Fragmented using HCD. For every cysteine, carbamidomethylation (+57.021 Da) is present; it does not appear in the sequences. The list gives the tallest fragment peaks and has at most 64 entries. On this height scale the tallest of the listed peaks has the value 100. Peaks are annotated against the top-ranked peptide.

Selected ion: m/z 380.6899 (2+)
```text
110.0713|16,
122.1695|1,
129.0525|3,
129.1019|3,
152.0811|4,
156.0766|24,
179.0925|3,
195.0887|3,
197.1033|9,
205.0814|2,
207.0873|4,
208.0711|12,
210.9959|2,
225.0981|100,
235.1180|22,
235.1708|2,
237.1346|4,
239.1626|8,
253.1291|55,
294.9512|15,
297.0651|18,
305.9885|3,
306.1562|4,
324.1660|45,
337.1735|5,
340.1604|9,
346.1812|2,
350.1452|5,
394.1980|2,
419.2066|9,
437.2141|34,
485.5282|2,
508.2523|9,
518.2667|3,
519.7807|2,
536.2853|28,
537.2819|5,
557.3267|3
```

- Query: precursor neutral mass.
  759.365 Da, found by subtracting 1.00728 from the m/z and multiplying the difference by 2.

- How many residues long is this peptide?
  Residue count: 7.

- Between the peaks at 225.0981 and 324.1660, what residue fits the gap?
  That is a gap of 99.0679, so it matches valine (V) (residue mass 99.0684).

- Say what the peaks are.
  y1 +H	156.0766
y2 +P	253.1291
y3 +S	340.1604
y4 +P	437.2141
y5 +V	536.2853
y6^2+ +H	337.1735
b2 +SH	225.0981
b3 +V	324.1660
b5 +PS	508.2523
y2-H2O	235.1180
y4-H2O	419.2066
y5-H2O	518.2667
b2-H2O	207.0873
b3-H2O	306.1562
a2	197.1033
int(HV)	237.1346
immonium H	110.0713

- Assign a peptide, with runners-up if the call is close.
  SHVPSPH (prob. 0.99)

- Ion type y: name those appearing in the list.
  y1, y2, y3, y4, y5 and y6.

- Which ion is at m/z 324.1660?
  The signal at m/z 324.1660 corresponds to b3, namely the first 3 residues (SHV), charge 1+.